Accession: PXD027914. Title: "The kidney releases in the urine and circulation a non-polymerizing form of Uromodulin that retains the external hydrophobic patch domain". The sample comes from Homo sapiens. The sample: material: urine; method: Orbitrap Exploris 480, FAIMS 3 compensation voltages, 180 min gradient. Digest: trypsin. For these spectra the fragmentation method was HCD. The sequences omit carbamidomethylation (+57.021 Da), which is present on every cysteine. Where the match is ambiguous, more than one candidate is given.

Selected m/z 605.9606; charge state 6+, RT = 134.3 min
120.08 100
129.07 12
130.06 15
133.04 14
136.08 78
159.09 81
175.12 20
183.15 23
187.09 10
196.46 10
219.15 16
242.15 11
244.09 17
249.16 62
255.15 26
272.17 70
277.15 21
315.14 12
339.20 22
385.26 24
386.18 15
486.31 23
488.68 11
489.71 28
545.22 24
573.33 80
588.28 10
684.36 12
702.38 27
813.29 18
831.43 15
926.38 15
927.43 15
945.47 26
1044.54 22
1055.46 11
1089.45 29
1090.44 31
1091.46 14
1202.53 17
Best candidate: YLCGAHSDGQLQEGSPIQAWQLFVNEESTIPR
Probability correct: 0.90
Modifications: only the fixed ones | Elemental formula: C159H240N44O52S | Theoretical neutral mass: 3629.7209 Da | Error: -0.3 ppm | Share of listed intensity explained: 79% | Backbone bonds with an ion: 12 of 31 | Species: Homo sapiens | Observed mass: 3629.720 Da
Fragment assignments:
m/z 120.08: F immonium
m/z 159.09: W immonium
m/z 573.33: y5
m/z 136.08: Y immonium
m/z 272.17: y2
m/z 249.16: a2
m/z 1089.45: b10
m/z 702.38: y6
m/z 945.47: y8
m/z 255.15: y2-NH3
m/z 545.22: b10++
m/z 385.26: y3
m/z 486.31: y4
m/z 339.20: int PIQ
m/z 1044.54: y9
m/z 277.15: b2
m/z 175.12: y1
m/z 1202.53: b11
m/z 244.09: int NE
m/z 831.43: y7
m/z 386.18: int QAW
m/z 133.04: C(cam) immonium
m/z 315.14: int WQ
m/z 684.36: y6-H2O
m/z 129.07: int GA
m/z 242.15: int QL